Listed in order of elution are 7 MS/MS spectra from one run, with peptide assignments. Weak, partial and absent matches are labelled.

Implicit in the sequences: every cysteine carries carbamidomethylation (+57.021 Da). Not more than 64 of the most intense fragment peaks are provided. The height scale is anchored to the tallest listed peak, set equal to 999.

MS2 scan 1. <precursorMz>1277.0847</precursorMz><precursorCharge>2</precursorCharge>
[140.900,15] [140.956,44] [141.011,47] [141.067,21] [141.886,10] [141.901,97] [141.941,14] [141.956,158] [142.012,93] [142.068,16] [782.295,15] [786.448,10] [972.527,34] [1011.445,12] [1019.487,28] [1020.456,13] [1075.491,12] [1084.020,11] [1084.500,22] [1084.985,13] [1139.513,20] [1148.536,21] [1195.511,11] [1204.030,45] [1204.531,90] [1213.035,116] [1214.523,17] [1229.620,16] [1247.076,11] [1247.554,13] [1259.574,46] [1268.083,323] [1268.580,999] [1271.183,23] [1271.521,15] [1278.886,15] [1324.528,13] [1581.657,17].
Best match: QEEEHEQREEQEWPRKEEK - almost certain, 99%
Bond coverage: 11 of 18
Fragment annotation:
782.295,b6
786.448,y6
972.527,y7
1019.487,y15^2+
1075.491,y16-17^2+
1084.020,y16^2+
1139.513,b17^2+
1148.536,y17^2+
1195.511,b9
1204.030,b18^2+
1204.531,y18-17^2+
1213.035,y18^2+
1229.620,y9
1268.083,prec-18^2+
1268.580,prec-17^2+
1324.528,b10
1581.657,b12

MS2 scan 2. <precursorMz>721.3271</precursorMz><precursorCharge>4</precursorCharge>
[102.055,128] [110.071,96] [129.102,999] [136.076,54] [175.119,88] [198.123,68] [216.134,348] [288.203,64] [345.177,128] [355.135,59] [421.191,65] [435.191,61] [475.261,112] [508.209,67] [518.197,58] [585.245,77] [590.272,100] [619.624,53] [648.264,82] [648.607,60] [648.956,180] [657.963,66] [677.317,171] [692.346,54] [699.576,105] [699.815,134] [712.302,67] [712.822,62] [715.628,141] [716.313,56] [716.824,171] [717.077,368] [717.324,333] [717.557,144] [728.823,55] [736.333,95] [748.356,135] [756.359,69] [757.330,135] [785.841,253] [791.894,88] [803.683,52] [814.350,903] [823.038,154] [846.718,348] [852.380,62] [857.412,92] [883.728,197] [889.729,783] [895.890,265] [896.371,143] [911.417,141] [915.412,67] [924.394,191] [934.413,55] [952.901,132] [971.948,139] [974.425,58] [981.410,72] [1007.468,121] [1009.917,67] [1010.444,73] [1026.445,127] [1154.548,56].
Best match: SKEASNDHANDMAQKTKDYASDTAQR - almost certain, 99%
Bond coverage: 16 of 25
Fragment annotation:
102.055,E immonium
110.071,H immonium
136.076,Y immonium
175.119,y1
198.123,b2-18
216.134,b2
345.177,b3
435.191,b8^2+
475.261,y4
585.245,b11^2+
619.624,b17^3+
657.963,b18^3+
677.317,y6
692.346,y12^2+
716.824,prec-18^4+
717.077,prec-17^4+
717.324,prec-17^4+ isotope
748.356,y7
791.894,y14^2+
814.350,b15^2+
823.038,y22^3+
846.718,y23^3+
857.412,y15^2+
889.729,y24^3+
911.417,y8
971.948,y17^2+
1007.468,y18^2+
1026.445,y9
1154.548,y10

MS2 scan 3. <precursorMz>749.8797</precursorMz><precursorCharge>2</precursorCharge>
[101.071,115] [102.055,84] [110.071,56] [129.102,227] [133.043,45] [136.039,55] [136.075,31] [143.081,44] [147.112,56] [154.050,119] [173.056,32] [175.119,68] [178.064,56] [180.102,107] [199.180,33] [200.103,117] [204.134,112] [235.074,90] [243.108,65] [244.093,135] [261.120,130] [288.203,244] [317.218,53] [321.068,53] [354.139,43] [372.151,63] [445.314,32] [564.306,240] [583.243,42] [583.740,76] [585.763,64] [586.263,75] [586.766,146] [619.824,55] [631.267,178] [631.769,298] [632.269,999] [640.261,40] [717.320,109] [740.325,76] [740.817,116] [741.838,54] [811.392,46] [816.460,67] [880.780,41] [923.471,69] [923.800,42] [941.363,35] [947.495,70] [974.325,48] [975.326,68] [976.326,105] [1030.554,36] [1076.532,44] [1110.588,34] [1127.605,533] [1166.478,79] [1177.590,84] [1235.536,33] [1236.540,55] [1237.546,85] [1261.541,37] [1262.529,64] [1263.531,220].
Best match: GDAQPNQDDLKIGK - almost certain, 99%
Bond coverage: 10 of 13
Fragment annotation:
101.071,Q immonium
129.102,y1-18
147.112,y1
173.056,b2
204.134,y2
244.093,b3
317.218,y3
354.139,b4-18
372.151,b4
445.314,y4
564.306,y10^2+
583.243,b6
619.824,y11-17^2+
941.363,b9
1030.554,y9
1110.588,y10-17
1127.605,y10

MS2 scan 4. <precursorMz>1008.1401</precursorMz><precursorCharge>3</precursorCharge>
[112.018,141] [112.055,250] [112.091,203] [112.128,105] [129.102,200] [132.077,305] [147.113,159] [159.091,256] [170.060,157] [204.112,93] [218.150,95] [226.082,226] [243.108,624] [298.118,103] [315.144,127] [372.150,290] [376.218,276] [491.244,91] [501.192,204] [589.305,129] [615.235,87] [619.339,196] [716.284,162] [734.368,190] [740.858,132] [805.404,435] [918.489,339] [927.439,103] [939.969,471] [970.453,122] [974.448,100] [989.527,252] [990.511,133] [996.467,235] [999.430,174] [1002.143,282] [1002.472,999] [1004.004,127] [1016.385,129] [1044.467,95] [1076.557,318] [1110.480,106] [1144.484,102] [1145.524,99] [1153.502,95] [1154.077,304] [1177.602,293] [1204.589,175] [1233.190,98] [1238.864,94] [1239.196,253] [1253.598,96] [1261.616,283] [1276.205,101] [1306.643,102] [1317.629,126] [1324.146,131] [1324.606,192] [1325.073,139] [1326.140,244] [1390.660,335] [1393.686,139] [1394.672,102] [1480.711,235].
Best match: NQEENTGNEKPSTISSETSALADKDASAK - almost certain, 99%
Bond coverage: 21 of 28
Fragment annotation:
129.102,y1-18
147.113,y1
218.150,y2
226.082,b2-17
243.108,b2
372.150,b3
376.218,y4
491.244,y5
501.192,b4
589.305,y12^2+
615.235,b5
619.339,y6
716.284,b6
734.368,y7
740.858,y15^2+
805.404,y8
918.489,y9
927.439,y27^3+
939.969,y19^2+
989.527,y10
1002.143,prec-18^3+
1002.472,prec-17^3+
1004.004,y20^2+
1016.385,b9
1076.557,y11
1144.484,b10
1154.077,y23^2+
1177.602,y12
1204.589,y24^2+
1261.616,y25^2+
1306.643,y13
1317.629,y26-17^2+
1326.140,y26^2+
1390.660,y27^2+
1393.686,y14
1480.711,y15

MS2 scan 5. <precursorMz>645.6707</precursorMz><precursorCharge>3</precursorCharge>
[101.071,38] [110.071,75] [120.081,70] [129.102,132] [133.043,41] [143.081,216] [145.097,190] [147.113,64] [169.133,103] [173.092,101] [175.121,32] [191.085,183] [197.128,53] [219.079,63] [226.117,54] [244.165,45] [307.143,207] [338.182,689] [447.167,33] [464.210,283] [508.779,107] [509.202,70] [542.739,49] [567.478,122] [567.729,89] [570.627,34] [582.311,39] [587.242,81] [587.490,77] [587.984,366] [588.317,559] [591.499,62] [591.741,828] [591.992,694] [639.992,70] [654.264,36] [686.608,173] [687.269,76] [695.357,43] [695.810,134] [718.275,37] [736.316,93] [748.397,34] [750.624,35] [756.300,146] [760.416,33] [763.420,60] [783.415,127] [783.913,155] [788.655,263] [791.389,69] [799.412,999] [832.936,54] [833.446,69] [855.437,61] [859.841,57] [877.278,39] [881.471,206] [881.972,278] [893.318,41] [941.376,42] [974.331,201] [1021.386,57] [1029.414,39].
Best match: FNQRSPQLQNLRDYR - about even, 60% or anything else - about even, 40%
Fragment annotation:
101.071,Q immonium
120.081,F immonium
175.121,y1
338.182,y2
639.992,prec-17^3+
695.357,y11^2+
799.412,b13^2+

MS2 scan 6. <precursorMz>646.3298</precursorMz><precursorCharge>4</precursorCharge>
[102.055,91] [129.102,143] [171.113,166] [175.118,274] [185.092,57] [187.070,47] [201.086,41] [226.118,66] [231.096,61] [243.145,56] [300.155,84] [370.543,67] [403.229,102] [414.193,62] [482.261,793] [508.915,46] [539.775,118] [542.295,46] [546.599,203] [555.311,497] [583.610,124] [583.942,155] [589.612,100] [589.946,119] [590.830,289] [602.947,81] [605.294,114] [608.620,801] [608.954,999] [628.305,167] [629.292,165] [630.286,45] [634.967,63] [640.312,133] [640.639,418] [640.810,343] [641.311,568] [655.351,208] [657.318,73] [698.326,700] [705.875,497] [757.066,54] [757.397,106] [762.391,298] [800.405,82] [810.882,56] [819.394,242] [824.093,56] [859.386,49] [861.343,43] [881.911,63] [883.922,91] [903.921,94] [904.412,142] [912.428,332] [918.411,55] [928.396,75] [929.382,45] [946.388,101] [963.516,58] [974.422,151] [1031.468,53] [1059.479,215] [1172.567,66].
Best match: [+42.0106]-AAEMERESLITEAPNAPVTAQRR - highly likely, 90%
Bond coverage: 9 of 22
Fragment annotation:
102.055,E immonium
175.118,y1
185.092,b2
370.543,y10^3+
555.311,y10^2+
590.830,y11^2+
628.305,b11-18^2+
655.351,y12^2+
705.875,y13^2+
757.066,y20^3+
757.397,y20^3+ isotope
946.388,b8
1059.479,b9
1172.567,b10
Likely also present: IGENKDAMDGWFRLER (3+, m/z 646.31): b2 171.113, b3 300.155, b5 542.295, b6 657.318, y7 963.516, b9 974.422

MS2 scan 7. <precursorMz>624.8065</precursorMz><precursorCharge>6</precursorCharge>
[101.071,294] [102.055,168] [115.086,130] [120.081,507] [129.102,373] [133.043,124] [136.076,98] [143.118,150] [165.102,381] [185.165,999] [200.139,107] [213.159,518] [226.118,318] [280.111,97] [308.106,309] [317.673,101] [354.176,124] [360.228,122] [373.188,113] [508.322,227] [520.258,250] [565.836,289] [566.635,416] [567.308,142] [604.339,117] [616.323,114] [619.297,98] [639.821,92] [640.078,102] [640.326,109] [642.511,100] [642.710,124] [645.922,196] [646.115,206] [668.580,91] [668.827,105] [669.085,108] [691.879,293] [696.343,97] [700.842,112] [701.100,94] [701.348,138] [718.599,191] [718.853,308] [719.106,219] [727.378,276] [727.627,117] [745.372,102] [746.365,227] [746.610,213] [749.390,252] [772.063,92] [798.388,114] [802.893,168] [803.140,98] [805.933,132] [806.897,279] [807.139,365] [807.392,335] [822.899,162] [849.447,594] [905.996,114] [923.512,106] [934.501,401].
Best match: LVFCPQQAEDDKCGDIGISIDHDDGTRRLVVSK - highly likely, 90%
Bond coverage: 12 of 32
Fragment annotation:
101.071,Q immonium
102.055,E immonium
120.081,F immonium
129.102,y1-18
133.043,C(cam) immonium
185.165,a2
213.159,b2
354.176,int(PQQ)
360.228,b3
508.322,y9^2+
520.258,b4
565.836,y10^2+
566.635,y15^3+
691.879,y12^2+
745.372,b6
749.390,y13^2+
805.933,y14^2+
849.447,y15^2+
905.996,y16^2+
934.501,y17^2+

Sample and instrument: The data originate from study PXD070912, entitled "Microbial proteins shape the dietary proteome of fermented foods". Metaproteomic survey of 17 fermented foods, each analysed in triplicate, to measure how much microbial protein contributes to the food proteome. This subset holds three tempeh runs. Sample conditions: material: tempeh; extract: SDS lysate, S-Trap tryptic peptides. Cleaved with trypsin. The mass spectrometer used was Orbitrap Exploris 480, with HCD as the fragmentation method.